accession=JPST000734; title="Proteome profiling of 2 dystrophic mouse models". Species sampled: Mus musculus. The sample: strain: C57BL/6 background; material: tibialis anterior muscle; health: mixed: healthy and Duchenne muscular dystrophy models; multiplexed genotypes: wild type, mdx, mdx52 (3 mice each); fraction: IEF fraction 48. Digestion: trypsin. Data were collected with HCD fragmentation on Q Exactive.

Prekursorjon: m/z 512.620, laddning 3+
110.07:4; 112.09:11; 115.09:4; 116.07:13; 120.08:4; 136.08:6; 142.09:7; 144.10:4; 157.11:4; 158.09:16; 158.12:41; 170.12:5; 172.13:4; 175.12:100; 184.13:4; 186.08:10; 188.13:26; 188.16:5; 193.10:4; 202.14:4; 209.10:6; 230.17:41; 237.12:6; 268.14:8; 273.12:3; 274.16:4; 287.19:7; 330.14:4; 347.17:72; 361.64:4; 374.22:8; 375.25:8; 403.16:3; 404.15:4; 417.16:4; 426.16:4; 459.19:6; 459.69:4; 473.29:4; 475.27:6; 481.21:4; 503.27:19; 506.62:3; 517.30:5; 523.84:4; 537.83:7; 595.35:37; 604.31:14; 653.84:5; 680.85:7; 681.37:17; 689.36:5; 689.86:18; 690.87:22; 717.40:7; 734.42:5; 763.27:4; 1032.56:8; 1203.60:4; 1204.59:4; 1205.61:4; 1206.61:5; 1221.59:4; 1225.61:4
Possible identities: {"(tmt)-GSETLK(tmt)DGDR": 0.99}
Modifications: a TMT 6/10/11-plex tag on the N-terminus and a TMT 6/10/11-plex tag on K6; Chemical formula: C58[13C]8H112N16[15N]2O23; Backbone bonds with an ion: 8 of 9; Precursor neutral mass: 1534.838 Da
Ions assigned: 112.09 [imm R-NH3] | 157.11 [y1-H2O] | 158.09 [y1-NH3] | 175.12 [y1] | 230.17 [whole tag] | 273.12 [y2-NH3] | 287.19 [b1] | 330.14 [y3-NH3] | 347.17 [y3] | 374.22 [b2] | 473.29 [int K(tmt)D] | 475.27 [a3] | 503.27 [b3] | 506.62 [p-H2O^3] | 517.30 [y7^2] | 537.83 [b6^2] | 595.35 [b7^2] | 604.31 [b4] | 681.37 [b9^2] | 717.40 [b5]